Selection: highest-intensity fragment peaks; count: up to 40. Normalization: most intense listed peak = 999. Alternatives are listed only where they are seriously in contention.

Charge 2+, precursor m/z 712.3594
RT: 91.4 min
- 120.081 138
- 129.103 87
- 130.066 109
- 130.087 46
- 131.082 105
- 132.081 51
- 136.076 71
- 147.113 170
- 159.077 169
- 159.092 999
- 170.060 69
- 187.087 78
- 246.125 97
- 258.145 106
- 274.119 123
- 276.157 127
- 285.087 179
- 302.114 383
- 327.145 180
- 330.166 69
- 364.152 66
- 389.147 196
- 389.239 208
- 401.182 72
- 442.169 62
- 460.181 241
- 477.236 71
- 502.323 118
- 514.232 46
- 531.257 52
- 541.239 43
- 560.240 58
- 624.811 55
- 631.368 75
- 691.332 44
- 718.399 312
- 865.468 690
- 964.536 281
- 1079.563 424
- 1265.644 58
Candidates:
  ASWDVFSEILEK (confident, 99%)
Mods: none | Chemical formula: C66H98N14O21 | Monoisotopic mass: 1422.7031 Da | Precursor mass error: +0.8 ppm | Matched intensity: 88% | Cleavages seen: 10 of 11 | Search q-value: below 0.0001 | Source protein: LL-diaminopimelate aminotransferase diaminopimelate aminotransferase (DAPAT, D7FJC6) | Residues: 415-426 | Taxon: Ectocarpus siliculosus | Observed mass: 1422.704 Da
Labelled peaks: imm(W) 159.092; y7+ 865.468; y9+ 1079.563; internal-WD 302.114; y6+ 718.399; y8+ 964.536; b4+ 460.181; y3+ 389.239; internal-SWD 389.147; b3-H2O+ 327.145; y1+ 147.113; b2+ 159.077; imm(F) 120.081; y2+ 276.157; internal-SW 274.119; y4+ 502.323; y2-H2O+ 258.145; a2+ 131.082; internal-SW-CO 246.125; y1-H2O+ 129.103; y5+ 631.368; internal-WDV 401.182; internal-FSEI 477.236; internal-SEI 330.166; internal-FSE 364.152; b4-H2O+ 442.169; y10+ 1265.644; y10-NH3++ 624.811; y1-NH3+ 130.087; b5-H2O+ 541.239

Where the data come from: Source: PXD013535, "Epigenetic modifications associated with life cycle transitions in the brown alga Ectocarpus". Origin (species): Ectocarpus siliculosus. Recorded for this sample: strain: Ec32; material: histones from isolated nuclei; extract: acid-extracted histones, SDS-PAGE gel band, protease digest. The protease used was trypsin. Fragmentation was carried out by HCD, with Q Exactive HF-X as the instrument.